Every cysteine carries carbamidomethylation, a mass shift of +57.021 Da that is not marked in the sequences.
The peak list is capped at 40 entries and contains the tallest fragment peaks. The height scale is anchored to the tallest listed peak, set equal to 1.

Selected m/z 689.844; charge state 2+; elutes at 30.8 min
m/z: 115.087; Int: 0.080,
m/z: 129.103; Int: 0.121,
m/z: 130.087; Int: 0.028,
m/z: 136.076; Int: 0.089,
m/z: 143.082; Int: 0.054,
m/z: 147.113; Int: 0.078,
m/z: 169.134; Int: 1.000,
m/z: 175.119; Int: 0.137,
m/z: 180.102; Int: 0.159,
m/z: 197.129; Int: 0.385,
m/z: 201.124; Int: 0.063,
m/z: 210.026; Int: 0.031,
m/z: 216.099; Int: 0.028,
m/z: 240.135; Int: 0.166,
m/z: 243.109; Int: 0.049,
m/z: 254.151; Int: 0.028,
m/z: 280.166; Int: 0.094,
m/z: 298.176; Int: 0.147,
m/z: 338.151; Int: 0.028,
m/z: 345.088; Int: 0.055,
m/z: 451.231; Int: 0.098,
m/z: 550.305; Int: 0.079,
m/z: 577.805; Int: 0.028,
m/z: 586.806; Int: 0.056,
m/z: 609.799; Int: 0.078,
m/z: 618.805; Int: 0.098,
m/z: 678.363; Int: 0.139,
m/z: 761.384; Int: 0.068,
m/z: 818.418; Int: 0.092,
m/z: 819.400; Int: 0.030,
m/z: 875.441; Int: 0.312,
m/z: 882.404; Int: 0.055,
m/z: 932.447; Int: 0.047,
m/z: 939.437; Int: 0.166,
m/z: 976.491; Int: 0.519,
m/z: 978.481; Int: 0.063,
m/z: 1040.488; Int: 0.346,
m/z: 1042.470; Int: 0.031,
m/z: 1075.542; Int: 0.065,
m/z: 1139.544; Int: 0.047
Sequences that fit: {"AAPVTGGM[Oxidation]GAVLM[Dioxidation]R": 0.90}
Molecular formula: C56H99N17O19S2 | Share of listed intensity explained: 54% | Bonds covered: 10 of 13 | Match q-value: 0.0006 | From protein: Protein SON (SON, P18583) | Protein's organism: Homo sapiens | Residues the ladder does not order: G7-M8, G9-A10
Annotation: 976.49 -> y10-CH4SO, 1040.49 -> y10, 875.44 -> y9-CH4SO, 939.44 -> y9, 240.14 -> b3, 298.18 -> int(PVT), 678.36 -> y6, 175.12 -> y1, 618.81 -> y12^2, 451.23 -> y3, 280.17 -> int(PVT-H2O), 818.42 -> y8-CH4SO, 115.09 -> a2, 550.31 -> y4, 609.80 -> y12-H2O^2, 586.81 -> y12-CH4SO^2, 882.40 -> y8, 143.08 -> b2, 1139.54 -> y11, 338.15 -> y2, 216.10 -> int(TGG)

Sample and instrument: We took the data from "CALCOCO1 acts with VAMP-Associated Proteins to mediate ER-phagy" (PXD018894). This one is from Homo sapiens. For digestion, trypsin was used. For these measurements the instrument was Q Exactive and fragmentation was done by HCD.